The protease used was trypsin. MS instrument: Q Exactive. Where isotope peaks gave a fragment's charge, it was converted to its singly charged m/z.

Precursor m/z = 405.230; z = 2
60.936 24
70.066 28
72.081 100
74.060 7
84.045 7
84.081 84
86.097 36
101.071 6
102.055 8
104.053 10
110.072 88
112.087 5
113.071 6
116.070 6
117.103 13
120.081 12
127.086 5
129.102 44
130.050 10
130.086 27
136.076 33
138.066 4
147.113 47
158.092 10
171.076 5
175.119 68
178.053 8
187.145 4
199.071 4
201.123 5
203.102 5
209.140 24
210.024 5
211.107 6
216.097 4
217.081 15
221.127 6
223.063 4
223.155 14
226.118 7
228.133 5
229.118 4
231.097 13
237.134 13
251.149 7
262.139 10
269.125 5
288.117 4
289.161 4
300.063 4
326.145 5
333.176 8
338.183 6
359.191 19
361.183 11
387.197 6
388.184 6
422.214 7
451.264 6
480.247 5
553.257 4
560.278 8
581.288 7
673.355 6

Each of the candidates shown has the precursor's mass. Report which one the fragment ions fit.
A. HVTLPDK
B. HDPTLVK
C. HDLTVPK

A, HVTLPDK. Matched b and y ions by option: 6 for A, 1 for B and 1 for C.

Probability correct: 98%
Fragment assignments:
immonium V	72.08
immonium H	110.07
immonium K-NH3	84.08
y1	147.11
y1-H2O	129.10
immonium L/I	86.10
immonium P	70.07
y1-NH3	130.09
a2	209.14
y3	359.19
b2	237.13
y2	262.14
immonium T	74.06
b3	338.18
b4	451.26
int(VT)	201.12